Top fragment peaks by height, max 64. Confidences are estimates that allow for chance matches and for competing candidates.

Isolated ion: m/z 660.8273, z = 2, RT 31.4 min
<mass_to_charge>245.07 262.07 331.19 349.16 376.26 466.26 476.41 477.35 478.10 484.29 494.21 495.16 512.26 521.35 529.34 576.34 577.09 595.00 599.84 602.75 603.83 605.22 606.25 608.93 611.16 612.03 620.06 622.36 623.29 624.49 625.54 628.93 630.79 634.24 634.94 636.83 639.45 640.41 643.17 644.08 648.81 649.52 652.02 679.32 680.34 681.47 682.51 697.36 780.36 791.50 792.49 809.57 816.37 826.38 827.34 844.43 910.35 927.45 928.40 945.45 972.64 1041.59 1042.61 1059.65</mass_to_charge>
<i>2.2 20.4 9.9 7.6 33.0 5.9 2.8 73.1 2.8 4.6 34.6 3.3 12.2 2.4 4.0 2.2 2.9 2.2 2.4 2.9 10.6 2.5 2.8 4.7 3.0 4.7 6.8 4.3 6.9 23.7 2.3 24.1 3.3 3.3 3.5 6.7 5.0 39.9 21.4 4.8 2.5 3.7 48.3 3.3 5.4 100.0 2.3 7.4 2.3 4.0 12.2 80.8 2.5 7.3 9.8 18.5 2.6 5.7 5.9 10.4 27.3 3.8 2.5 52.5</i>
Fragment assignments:
- y1 +K[+229.1629], 376.26
- y2 +T, 477.35
- y3 +F, 624.49
- y4 +G, 681.47
- y5 +Q, 809.57
- y6 +Y, 972.64
- y7 +S, 1059.65
- y8++ +M[+15.9949], 603.83
- b2 +NM[+15.9949], 262.07
- b3 +S, 349.16
- b4 +Y, 512.26
- b5 +Q, 640.41
- b6 +G, 697.36
- b7 +F, 844.43
- b8 +T, 945.45
- y5-H2O, 791.50
- y5-NH3, 792.49
- y7-H2O, 1041.59
- b2-NH3, 245.07
- b3-H2O, 331.19
- b4-H2O, 494.21
- b5-H2O, 622.36
- b5-NH3, 623.29
- b6-H2O, 679.32
- b6-NH3, 680.34
- b7-H2O, 826.38
- b7-NH3, 827.34
- b8-H2O, 927.45
- b8-NH3, 928.40
- a4, 484.29
- a7, 816.37
- parent-H2O++, 652.02
- y3 isotope, 625.54
- y4 isotope, 682.51
ID: NM[+15.9949]SYQGFTK[+229.1629] [99%]
Modifications: oxidation on M2 and a TMT 6/10/11-plex tag on K9; Elemental formula: C55[13C]4H90N13[15N]O18S; Explained intensity: 83%; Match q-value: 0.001; Protein: Leucine--tRNA ligase, cytoplasmic (LARS1, Q9P2J5); Position in protein: 333-341; Taxon: Homo sapiens; Order taken from the database: none

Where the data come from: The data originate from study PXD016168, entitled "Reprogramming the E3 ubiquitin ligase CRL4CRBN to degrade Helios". The origin of the sample is Homo sapiens. The sample: run type: fraction series; strain: Jurkat; material: cells; health: T-cell acute lymphoblastic leukemia cell line; time: 4 hours; tmt channels: vehicle (DMSO) x3, ALV1 1 µM, ALV2 1 µM; fraction: 8. Proteolysis: trypsin. Setup: Orbitrap Fusion Lumos, CID. Expect fragment mass errors of up to 0.5 m/z.